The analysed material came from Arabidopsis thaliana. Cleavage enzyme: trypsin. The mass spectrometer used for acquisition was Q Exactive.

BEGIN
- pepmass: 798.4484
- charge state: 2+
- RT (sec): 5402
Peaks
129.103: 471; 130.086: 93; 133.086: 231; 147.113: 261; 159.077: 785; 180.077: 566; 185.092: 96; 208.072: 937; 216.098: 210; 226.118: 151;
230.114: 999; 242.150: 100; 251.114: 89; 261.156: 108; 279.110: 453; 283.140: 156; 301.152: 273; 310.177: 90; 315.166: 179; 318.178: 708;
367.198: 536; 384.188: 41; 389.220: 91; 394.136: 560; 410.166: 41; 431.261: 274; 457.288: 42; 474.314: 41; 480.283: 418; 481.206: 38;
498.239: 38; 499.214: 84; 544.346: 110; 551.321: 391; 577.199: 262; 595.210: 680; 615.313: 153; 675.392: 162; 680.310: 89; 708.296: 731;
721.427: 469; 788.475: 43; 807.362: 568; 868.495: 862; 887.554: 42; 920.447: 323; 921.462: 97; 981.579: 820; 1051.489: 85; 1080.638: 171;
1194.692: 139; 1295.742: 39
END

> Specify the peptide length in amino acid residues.
16 residues long.

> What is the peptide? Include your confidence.
TGAATNVIFGLALGYK 90%

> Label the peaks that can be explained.
b3 at 230.114; y8 at 868.495; y9 at 981.579; b2 at 159.077; y3 at 367.198; y1-H2O at 129.103; y7 at 721.427; y4 at 480.283; y5 at 551.321; b4 at 301.152; y1 at 147.113; int TN at 216.098; int TNV at 315.166; y10 at 1080.638; b4-H2O at 283.140; b7 at 615.313; y11 at 1194.692; int GLA at 242.150; y1-NH3 at 130.086; int FGLA at 389.220; y2 at 310.177; b6-NH3 at 499.214; b5-H2O at 384.188; y12 at 1295.742

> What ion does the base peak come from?
Identity of m/z 230.114: b3 - the first 3 residues (TGA), charge 1+.

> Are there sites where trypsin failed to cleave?
Zero.